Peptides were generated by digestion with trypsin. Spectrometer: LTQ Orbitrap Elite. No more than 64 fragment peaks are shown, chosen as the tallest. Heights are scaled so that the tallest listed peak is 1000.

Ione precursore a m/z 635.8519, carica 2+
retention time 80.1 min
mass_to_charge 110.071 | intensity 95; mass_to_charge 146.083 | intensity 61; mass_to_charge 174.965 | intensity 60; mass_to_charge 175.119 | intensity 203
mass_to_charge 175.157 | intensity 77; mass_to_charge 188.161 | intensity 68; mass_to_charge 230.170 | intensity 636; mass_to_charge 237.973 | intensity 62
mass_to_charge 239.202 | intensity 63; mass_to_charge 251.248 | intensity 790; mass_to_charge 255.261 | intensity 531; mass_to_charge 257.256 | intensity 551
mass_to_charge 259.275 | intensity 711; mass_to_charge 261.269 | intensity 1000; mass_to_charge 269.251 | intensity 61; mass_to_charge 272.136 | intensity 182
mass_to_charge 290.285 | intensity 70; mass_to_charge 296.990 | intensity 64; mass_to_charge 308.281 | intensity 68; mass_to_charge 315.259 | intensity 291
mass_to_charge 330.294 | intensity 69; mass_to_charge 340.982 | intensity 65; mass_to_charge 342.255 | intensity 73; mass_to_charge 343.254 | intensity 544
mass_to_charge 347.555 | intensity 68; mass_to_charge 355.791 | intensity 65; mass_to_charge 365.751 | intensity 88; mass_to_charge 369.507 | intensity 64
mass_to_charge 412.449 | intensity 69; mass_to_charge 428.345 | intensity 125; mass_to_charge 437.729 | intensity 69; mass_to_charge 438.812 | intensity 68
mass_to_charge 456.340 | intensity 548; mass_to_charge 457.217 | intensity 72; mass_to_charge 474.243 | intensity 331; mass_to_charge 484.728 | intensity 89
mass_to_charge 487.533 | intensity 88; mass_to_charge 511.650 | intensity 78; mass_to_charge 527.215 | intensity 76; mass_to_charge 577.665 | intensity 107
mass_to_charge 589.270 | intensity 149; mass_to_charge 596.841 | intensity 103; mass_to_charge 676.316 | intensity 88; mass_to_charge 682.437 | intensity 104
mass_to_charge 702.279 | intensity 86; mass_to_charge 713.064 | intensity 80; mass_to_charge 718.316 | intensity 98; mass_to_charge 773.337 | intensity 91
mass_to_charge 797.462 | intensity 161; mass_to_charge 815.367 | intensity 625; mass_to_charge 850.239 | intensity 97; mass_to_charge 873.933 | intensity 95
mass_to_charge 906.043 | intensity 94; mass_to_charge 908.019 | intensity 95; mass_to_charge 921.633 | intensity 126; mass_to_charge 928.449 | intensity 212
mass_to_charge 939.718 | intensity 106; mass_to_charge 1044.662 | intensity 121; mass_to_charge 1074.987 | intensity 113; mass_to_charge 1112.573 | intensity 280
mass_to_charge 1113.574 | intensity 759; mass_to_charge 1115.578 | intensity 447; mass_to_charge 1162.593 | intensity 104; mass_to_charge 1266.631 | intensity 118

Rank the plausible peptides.
1. [TMT6plex]-LIPEDNANR (confidence 99%)

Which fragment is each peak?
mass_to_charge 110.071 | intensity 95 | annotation ?; mass_to_charge 146.083 | intensity 61 | annotation ?; mass_to_charge 174.965 | intensity 60 | annotation ?; mass_to_charge 175.119 | intensity 203 | annotation y1
mass_to_charge 175.157 | intensity 77 | annotation ?; mass_to_charge 188.161 | intensity 68 | annotation ?; mass_to_charge 230.170 | intensity 636 | annotation cleaved tag; mass_to_charge 237.973 | intensity 62 | annotation ?
mass_to_charge 239.202 | intensity 63 | annotation ?; mass_to_charge 251.248 | intensity 790 | annotation ?; mass_to_charge 255.261 | intensity 531 | annotation ?; mass_to_charge 257.256 | intensity 551 | annotation ?
mass_to_charge 259.275 | intensity 711 | annotation ?; mass_to_charge 261.269 | intensity 1000 | annotation ?; mass_to_charge 269.251 | intensity 61 | annotation ?; mass_to_charge 272.136 | intensity 182 | annotation y2-17
mass_to_charge 290.285 | intensity 70 | annotation ?; mass_to_charge 296.990 | intensity 64 | annotation ?; mass_to_charge 308.281 | intensity 68 | annotation ?; mass_to_charge 315.259 | intensity 291 | annotation a1
mass_to_charge 330.294 | intensity 69 | annotation ?; mass_to_charge 340.982 | intensity 65 | annotation ?; mass_to_charge 342.255 | intensity 73 | annotation ?; mass_to_charge 343.254 | intensity 544 | annotation b1
mass_to_charge 347.555 | intensity 68 | annotation ?; mass_to_charge 355.791 | intensity 65 | annotation ?; mass_to_charge 365.751 | intensity 88 | annotation ?; mass_to_charge 369.507 | intensity 64 | annotation ?
mass_to_charge 412.449 | intensity 69 | annotation ?; mass_to_charge 428.345 | intensity 125 | annotation a2; mass_to_charge 437.729 | intensity 69 | annotation ?; mass_to_charge 438.812 | intensity 68 | annotation ?
mass_to_charge 456.340 | intensity 548 | annotation b2; mass_to_charge 457.217 | intensity 72 | annotation y4-17; mass_to_charge 474.243 | intensity 331 | annotation y4; mass_to_charge 484.728 | intensity 89 | annotation ?
mass_to_charge 487.533 | intensity 88 | annotation ?; mass_to_charge 511.650 | intensity 78 | annotation ?; mass_to_charge 527.215 | intensity 76 | annotation int. PEDNA; mass_to_charge 577.665 | intensity 107 | annotation ?
mass_to_charge 589.270 | intensity 149 | annotation y5; mass_to_charge 596.841 | intensity 103 | annotation ?; mass_to_charge 676.316 | intensity 88 | annotation ?; mass_to_charge 682.437 | intensity 104 | annotation b4
mass_to_charge 702.279 | intensity 86 | annotation ?; mass_to_charge 713.064 | intensity 80 | annotation ?; mass_to_charge 718.316 | intensity 98 | annotation y6; mass_to_charge 773.337 | intensity 91 | annotation ?
mass_to_charge 797.462 | intensity 161 | annotation b5; mass_to_charge 815.367 | intensity 625 | annotation y7; mass_to_charge 850.239 | intensity 97 | annotation ?; mass_to_charge 873.933 | intensity 95 | annotation ?
mass_to_charge 906.043 | intensity 94 | annotation ?; mass_to_charge 908.019 | intensity 95 | annotation ?; mass_to_charge 921.633 | intensity 126 | annotation ?; mass_to_charge 928.449 | intensity 212 | annotation y8
mass_to_charge 939.718 | intensity 106 | annotation ?; mass_to_charge 1044.662 | intensity 121 | annotation ?; mass_to_charge 1074.987 | intensity 113 | annotation ?; mass_to_charge 1112.573 | intensity 280 | annotation ?
mass_to_charge 1113.574 | intensity 759 | annotation ?; mass_to_charge 1115.578 | intensity 447 | annotation ?; mass_to_charge 1162.593 | intensity 104 | annotation ?; mass_to_charge 1266.631 | intensity 118 | annotation ?

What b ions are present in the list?
b1, b2, b4 and b5.